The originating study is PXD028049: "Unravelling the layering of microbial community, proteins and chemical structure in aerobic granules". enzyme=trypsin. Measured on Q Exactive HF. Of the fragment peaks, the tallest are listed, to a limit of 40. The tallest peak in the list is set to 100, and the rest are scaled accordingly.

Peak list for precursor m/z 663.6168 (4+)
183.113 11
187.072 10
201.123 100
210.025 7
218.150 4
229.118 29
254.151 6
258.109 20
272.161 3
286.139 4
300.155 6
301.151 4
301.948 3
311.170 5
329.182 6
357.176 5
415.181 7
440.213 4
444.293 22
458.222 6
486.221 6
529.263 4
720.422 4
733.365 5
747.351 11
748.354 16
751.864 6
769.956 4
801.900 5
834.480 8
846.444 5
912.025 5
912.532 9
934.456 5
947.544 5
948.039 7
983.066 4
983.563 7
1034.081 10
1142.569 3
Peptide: DIADAVTAAGVEVAKSEVRLPN[Deamidated]GVLR - 40%
Explained peaks:
201.123,a(2)
229.118,b(2)
444.293,y(4)
258.109,internal ADA
187.072,internal AD
1034.081,y(20)^2
912.532,y(17)^2
834.480,y(15)^2
983.563,y(19)^2
948.039,y(18)^2
415.181,b(4)
486.221,b(5)
300.155,b(3)
458.222,a(5)
357.176,internal ADAV
769.956,y(14)^2
720.422,y(13)^2
301.151,internal TAAG
286.139,internal DAV
272.161,a(3)